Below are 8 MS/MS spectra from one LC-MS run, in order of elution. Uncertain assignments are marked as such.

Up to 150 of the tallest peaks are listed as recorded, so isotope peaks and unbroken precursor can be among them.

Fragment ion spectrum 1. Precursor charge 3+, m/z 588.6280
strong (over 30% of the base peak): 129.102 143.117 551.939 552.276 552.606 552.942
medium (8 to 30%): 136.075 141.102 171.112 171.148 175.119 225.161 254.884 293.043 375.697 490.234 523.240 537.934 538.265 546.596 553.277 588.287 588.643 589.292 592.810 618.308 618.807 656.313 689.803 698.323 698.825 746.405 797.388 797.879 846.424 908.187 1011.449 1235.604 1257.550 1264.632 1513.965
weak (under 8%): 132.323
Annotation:
  175.119 y1
  1235.604 y9
  618.308 y9 2+
  698.323 y10 2+
  797.388 y12 2+
  171.112 b2
  689.803 y10-NH3 2+
  143.117 a2
  136.075 imm Y
  618.807 y9 2+ iso1
  698.825 y10 2+ iso1
First choice: AVVVC[Carbamidomethyl]PKDE[Carbamidomethyl]DYKQR (confidence 10%); else AVVVC[Carbamidomethyl]PKDED[Carbamidomethyl]YKQR (confidence 10%); else AVVVC[Carbamidomethyl]PKD[Carbamidomethyl]EDYKQR (confidence 10%)

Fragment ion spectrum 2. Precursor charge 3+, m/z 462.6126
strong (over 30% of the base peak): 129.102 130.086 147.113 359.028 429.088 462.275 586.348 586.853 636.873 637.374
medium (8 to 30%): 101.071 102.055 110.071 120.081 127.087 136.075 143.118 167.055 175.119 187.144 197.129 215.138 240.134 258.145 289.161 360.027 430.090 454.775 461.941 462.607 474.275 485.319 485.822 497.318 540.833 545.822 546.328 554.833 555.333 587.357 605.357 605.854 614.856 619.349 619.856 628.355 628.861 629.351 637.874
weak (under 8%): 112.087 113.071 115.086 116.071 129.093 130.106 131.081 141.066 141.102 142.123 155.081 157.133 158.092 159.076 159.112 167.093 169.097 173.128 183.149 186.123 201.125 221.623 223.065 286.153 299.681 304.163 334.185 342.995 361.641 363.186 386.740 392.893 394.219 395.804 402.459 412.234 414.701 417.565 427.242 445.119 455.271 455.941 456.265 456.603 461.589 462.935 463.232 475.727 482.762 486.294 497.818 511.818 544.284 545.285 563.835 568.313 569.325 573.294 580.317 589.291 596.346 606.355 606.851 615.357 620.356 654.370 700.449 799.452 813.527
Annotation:
  175.119 y1
  289.161 y3
  474.275 y4
  700.449 y6
  813.527 y7
  485.319 y8 2+
  586.348 y10 2+
  636.873 y11 2+
  215.138 b2
  573.294 b5
  799.452 b7
  158.092 y1-NH3
  456.265 y4-H2O
  628.355 y11-NH3 2+
  197.129 b2-H2O
  569.325 b10-NH3 2+
  187.144 a2
  462.607 parent 3+
  112.087 imm R-NH3
  485.822 y8 2+ iso1
  586.853 y10 2+ iso1
  587.357 y10 2+ iso2
  628.861 y11-NH3 2+ iso1
  637.374 y11 2+ iso1
  637.874 y11 2+ iso2
First choice: ITSDRLLIK[Carbamidomethyl]GGR (confidence 75%)

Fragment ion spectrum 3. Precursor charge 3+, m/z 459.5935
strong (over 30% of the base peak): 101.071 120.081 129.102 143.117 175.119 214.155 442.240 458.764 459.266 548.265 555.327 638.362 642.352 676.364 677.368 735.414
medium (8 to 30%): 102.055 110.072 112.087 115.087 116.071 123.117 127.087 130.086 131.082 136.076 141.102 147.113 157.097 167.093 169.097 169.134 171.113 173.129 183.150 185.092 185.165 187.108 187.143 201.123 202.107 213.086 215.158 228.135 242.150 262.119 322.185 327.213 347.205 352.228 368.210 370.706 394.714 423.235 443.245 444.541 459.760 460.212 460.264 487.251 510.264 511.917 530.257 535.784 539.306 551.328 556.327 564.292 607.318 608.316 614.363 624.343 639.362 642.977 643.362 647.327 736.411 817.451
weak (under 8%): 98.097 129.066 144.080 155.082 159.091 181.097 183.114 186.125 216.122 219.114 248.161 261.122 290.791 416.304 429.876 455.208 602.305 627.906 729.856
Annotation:
  147.113 y1
  551.328 y4
  638.362 y5
  735.414 y6
  368.210 y6 2+
  327.213 b2
  442.240 b3
  555.327 b4
  642.352 b5
  129.102 y1-H2O
  130.086 y1-NH3
  624.343 b5-H2O
  607.318 b10-NH3 2+
  614.363 a5
  112.087 imm R-NH3
  120.081 imm F
  443.245 b3 iso1
  556.327 b4 iso1
  639.362 y5 iso1
  736.411 y6 iso1
First choice: [Carbamidomethyl]-RIDISPSTFRK (confidence 55%); else RID[Carbamidomethyl]ISPSTFRK (confidence 5%)

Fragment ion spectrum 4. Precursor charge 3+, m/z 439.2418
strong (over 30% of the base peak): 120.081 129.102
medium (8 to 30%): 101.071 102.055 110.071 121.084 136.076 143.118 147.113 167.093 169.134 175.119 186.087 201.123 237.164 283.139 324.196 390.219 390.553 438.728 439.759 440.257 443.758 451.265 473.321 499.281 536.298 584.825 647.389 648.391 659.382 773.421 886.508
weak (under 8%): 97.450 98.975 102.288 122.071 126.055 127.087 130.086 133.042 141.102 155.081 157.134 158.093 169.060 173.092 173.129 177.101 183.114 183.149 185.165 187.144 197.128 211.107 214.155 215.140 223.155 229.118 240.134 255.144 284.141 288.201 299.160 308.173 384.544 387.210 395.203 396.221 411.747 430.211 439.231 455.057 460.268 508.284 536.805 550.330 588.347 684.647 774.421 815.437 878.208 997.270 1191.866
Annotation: none made
First choice: no reliable match

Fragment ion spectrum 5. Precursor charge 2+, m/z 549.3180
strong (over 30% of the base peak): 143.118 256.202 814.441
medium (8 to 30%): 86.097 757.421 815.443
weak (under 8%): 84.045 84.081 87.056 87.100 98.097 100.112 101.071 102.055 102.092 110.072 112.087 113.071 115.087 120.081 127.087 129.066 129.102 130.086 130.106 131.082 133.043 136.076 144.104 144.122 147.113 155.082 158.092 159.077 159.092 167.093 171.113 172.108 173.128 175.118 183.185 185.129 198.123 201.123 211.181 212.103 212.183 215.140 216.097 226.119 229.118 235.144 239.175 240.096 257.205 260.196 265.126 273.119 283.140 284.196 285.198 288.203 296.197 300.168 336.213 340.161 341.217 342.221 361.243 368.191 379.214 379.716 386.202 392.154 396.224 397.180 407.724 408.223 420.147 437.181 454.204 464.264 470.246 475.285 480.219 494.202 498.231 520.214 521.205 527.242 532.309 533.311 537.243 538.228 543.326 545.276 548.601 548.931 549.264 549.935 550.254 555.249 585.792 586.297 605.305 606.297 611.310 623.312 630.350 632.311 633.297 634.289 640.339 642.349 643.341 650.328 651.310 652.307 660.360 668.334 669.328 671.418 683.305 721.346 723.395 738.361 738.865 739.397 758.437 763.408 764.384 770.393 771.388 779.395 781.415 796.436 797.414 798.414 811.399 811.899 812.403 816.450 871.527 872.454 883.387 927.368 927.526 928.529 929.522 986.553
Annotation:
  147.113 y1
  260.196 y2
  361.243 y3
  475.285 y4
  532.309 y5
  660.360 y6
  757.421 y7
  379.214 y7 2+
  814.441 y8
  407.724 y8 2+
  927.526 y9
  464.264 y9 2+
  171.113 b1
  284.196 b2
  341.217 b3
  129.102 y1-H2O
  130.086 y1-NH3
  642.349 y6-H2O
  643.341 y6-NH3
  796.436 y8-H2O
  797.414 y8-NH3
  143.118 a1
  256.202 a2
  127.087 internal GP-CO
  155.082 internal GP
  198.123 internal PQ-CO
  215.140 internal TI
  216.097 internal NT
  226.119 internal PQ
  273.119 internal GNT
  283.140 internal GPQ
  340.161 internal GPQG
  386.202 internal GNTI
  396.224 internal LGPQ
  397.180 internal PQGN
  498.231 internal PQGNT
  611.310 internal PQGNTI
  84.045 imm Q-NH3
  84.081 imm K-NH3
  86.097 imm L/I
  87.056 imm N
  101.071 imm Q
  87.100 imm L/I iso1
  130.106 y1-H2O iso1
  144.122 a1 iso1
  257.205 a2 iso1
  285.198 b2 iso1
  342.221 b3 iso1
  379.716 y7 2+ iso1
  408.223 y8 2+ iso1
  533.311 y5 iso1
  798.414 y8-NH3 iso1
  815.443 y8 iso1
  816.450 y8 iso2
  928.529 y9 iso1
First choice: [Carbamidomethyl]-ILGPQGNTIK (confidence 85%)
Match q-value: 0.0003; Protein's organism: Mus musculus

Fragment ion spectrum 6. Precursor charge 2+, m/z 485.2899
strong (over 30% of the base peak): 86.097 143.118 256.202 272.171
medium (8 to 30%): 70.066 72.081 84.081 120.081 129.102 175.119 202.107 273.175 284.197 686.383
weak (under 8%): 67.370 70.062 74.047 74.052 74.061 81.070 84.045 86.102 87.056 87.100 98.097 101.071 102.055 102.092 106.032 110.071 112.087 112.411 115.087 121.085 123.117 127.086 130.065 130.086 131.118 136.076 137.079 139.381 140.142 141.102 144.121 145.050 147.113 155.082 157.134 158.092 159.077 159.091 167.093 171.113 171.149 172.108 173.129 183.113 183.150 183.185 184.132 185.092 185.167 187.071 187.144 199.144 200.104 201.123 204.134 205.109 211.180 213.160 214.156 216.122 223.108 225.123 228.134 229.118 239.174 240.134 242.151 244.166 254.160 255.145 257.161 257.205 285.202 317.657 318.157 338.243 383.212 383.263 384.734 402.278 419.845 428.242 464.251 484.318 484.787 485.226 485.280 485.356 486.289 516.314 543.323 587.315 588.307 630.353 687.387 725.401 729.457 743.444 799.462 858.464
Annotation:
  175.119 y1
  272.171 y2
  587.315 y5
  686.383 y6
  799.462 y7
  171.113 b1
  284.197 b2
  383.263 b3
  158.092 y1-NH3
  254.160 y2-H2O
  255.145 y2-NH3
  143.118 a1
  256.202 a2
  171.149 internal VV-CO
  173.129 internal VT-CO
  183.113 internal VT-H2O
  185.167 internal LV-CO
  199.144 internal VV
  201.123 internal VT
  213.160 internal LV
  70.066 imm P
  72.081 imm V
  74.061 imm T
  86.097 imm L/I
  112.087 imm R-NH3
  87.100 imm L/I iso1
  144.121 a1 iso1
  257.205 a2 iso1
  273.175 y2 iso1
  285.202 b2 iso1
  687.387 y6 iso1
First choice: [Carbamidomethyl]-LLVVTDPR (confidence 85%)
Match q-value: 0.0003; Protein's organism: Mus musculus

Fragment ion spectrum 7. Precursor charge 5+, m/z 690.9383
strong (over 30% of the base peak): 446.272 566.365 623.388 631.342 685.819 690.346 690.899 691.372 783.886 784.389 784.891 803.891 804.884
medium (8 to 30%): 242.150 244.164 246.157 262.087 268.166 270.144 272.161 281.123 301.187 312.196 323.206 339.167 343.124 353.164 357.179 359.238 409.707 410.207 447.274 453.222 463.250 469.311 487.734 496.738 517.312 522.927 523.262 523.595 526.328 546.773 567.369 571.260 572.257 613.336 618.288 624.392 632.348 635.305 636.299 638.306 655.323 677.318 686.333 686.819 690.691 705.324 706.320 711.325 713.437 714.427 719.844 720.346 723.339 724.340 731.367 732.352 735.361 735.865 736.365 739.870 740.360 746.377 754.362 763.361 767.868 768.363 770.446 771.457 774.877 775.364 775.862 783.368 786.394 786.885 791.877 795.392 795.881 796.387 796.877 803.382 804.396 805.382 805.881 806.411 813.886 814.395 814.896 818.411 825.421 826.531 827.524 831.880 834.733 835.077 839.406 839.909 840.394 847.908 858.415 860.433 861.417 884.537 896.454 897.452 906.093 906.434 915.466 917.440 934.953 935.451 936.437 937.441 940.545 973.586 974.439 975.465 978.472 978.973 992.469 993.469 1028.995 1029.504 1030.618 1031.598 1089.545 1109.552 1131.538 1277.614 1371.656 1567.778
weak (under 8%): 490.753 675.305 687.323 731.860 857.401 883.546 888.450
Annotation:
  463.250 y4
  631.342 y6
  825.421 y7
  896.454 y8
  635.305 y11 2+
  685.819 y12 2+
  735.361 y13 2+
  783.886 y14 2+
  522.927 y14 3+
  847.908 y15 2+
  934.953 y17 2+
  978.472 y18 2+
  1028.995 y19 2+
  686.333 y19 3+
  636.299 b6
  723.339 b7
  1109.552 b11
  613.336 y6-H2O
  546.773 y10-NH3 2+
  677.318 y12-NH3 2+
  774.877 y14-H2O 2+
  775.364 y14-NH3 2+
  839.406 y15-NH3 2+
  343.124 b4-NH3
  618.288 b6-H2O
  705.324 b7-H2O
  818.411 b8-H2O
  992.469 b10-H2O
  1277.614 b13-H2O
  270.144 internal PAT
  523.262 y14 3+ iso1
  523.595 y14 3+ iso2
  632.348 y6 iso1
  724.340 b7 iso1
  735.865 y13 2+ iso1
  736.365 y13 2+ iso2
  775.862 y14-NH3 2+ iso1
  784.389 y14 2+ iso1
  784.891 y14 2+ iso2
  839.909 y15-NH3 2+ iso1
  897.452 y8 iso1
  935.451 y17 2+ iso1
  978.973 y18 2+ iso1
  993.469 b10-H2O iso1
  1029.504 y19 2+ iso1
First choice: QSSGLYSLSSVVSVTSSSQPVTC[Carbamidomethyl]NVAH[Carbamidomethyl]PATNTK (confidence 40%)

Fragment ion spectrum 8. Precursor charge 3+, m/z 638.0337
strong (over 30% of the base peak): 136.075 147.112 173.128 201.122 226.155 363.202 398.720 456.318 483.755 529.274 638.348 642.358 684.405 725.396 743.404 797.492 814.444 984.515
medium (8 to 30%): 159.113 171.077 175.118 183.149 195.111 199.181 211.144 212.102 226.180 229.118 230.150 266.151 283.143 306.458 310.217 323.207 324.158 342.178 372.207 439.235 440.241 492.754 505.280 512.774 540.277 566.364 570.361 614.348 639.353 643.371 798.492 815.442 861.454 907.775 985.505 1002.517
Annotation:
  147.112 y1
  456.318 y4
  570.361 y5
  684.405 y6
  797.492 y7
  529.274 b4
  642.358 b5
  743.404 b6
  372.207 b6 2+
  814.444 b7
  1002.517 b9
  725.396 b6-H2O
  363.202 b6-H2O 2+
  398.720 b7-H2O 2+
  984.515 b9-H2O
  985.505 b9-NH3
  173.128 internal SI-CO
  183.149 internal PI-CO
  201.122 internal SI
  211.144 internal PI
  212.102 internal NP
  342.178 internal LNN
  798.492 y7 iso1
  815.442 b7 iso1
First choice: [Carbamidomethyl]-RESVLTATSILNNPIVK (confidence 50%); else RE[Carbamidomethyl]SVLTATSILNNPIVK (confidence 15%)

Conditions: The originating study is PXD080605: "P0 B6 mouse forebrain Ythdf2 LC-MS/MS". The origin of the sample is Mus musculus. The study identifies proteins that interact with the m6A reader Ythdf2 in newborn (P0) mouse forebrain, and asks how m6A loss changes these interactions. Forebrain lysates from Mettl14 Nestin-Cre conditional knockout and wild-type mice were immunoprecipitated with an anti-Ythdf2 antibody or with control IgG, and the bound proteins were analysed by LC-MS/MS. Proteins were proteolysed with trypsin. Fragmentation by HCD; spectra measured on Q Exactive Plus.